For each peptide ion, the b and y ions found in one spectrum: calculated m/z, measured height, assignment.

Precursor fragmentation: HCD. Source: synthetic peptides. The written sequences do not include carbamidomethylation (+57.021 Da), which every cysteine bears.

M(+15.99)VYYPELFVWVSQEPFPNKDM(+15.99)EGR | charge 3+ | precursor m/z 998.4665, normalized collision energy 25
175.12=0.01 = y1,232.14=0.02 = y2,247.11=0.49 = b2,410.17=0.84 = b3,481.72=0.02 = y8^2,508.22=0.03 = y4,573.24=0.20 = b4,603.78=0.03 = y10^2,623.25=0.02 = y5,670.29=0.01 = b5,
732.33=0.01 = y12^2,775.85=0.03 = y13^2,825.38=0.02 = y14^2,912.42=0.03 = b7,918.42=0.06 = y15^2,962.44=0.03 = y8,967.96=0.04 = y16^2,1041.49=0.08 = y17^2,1059.49=0.01 = b8,1098.03=0.04 = y18^2,
1158.55=0.01 = b9,1162.55=0.04 = y19^2,1206.56=0.09 = y10,1211.08=1.00 = y20^2,1292.61=0.29 = y21^2,1335.60=0.02 = y11,1374.14=0.30 = y22^2,1423.68=0.01 = y23^2,1463.66=0.01 = y12,1550.69=0.03 = y13,
1649.76=0.01 = y14,1835.84=0.01 = y15

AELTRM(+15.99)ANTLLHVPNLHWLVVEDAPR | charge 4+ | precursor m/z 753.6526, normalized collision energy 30
175.12=0.11 = y1,201.09=0.13 = b2,272.17=0.16 = y2,314.17=0.03 = b3,343.21=0.60 = y3,452.22=0.06 = b8^2,458.24=0.19 = y4,502.75=0.27 = b9^2,542.79=0.03 = y9^2,559.29=0.08 = b10^2,
571.32=0.02 = b5,587.28=0.40 = y5,594.65=0.17 = y15^3,611.32=0.10 = y10^2,615.83=0.04 = b11^2,632.35=0.07 = y16^3,643.34=0.51 = b17^3,667.86=0.04 = y11^2,684.36=0.61 = b12^2,686.35=0.82 = y6,
705.37=0.52 = b18^3,724.89=0.04 = y12^2,733.89=0.49 = b13^2,743.07=0.33 = b19^3,773.41=0.80 = y13^2,776.09=0.17 = b20^3,785.42=1.00 = y7,789.39=0.03 = b7,809.11=0.03 = b21^3,822.95=0.29 = y14^2,
839.44=0.18 = b15^2,890.47=0.05 = b23^3,891.48=0.35 = y15^2,895.98=0.56 = b16^2,898.50=0.86 = y8,903.44=0.56 = b8,948.02=0.14 = y16^2,964.51=0.29 = b17^2,1004.48=0.11 = b9,1084.58=0.40 = y9,
1117.57=0.14 = b10,1221.64=0.07 = y10,1230.65=0.24 = b11,1466.78=0.04 = b13,1545.82=0.10 = y13

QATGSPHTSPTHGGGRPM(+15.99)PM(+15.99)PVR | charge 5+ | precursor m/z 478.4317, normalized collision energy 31
175.12=0.24 = y1,200.10=0.22 = b2,371.24=0.13 = y3,381.69=0.08 = y6^2,396.20=0.06 = y11^3,441.89=0.47 = y12^3,482.73=0.08 = b10^2,507.92=0.26 = y14^3,536.93=0.19 = y15^3,565.28=0.25 = y10^2,
570.61=0.36 = y16^3,593.79=1.00 = y11^2,616.30=0.27 = y17^3,648.65=0.16 = y18^3,662.32=0.12 = y12^2,673.30=0.12 = b20^3,696.67=0.14 = y20^3,855.41=0.09 = y16^2